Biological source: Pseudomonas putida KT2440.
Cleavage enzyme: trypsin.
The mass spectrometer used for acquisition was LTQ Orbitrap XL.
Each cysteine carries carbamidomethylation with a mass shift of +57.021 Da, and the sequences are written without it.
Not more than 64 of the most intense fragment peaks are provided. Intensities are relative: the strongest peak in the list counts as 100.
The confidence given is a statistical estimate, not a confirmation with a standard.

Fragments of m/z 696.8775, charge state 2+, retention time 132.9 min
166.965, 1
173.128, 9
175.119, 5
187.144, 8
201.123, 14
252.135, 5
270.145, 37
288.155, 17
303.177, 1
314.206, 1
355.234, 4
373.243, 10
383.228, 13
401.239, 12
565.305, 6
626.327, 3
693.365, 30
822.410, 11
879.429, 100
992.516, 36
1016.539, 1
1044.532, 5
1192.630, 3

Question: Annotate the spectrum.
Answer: [(175.119, "y1"), (303.177, "y2"), (565.305, "y4"), (693.365, "y6"), (822.410, "y7"), (879.429, "y8"), (992.516, "y9"), (1192.630, "y11"), (201.123, "b2"), (288.155, "b3"), (401.239, "b4"), (270.145, "b3-H2O"), (383.228, "b4-H2O"), (173.128, "a2"), (373.243, "a4"), (314.206, "SLL internal")]

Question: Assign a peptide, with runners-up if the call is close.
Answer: LSSLLGEGAYVQR
Posterior probability: 99%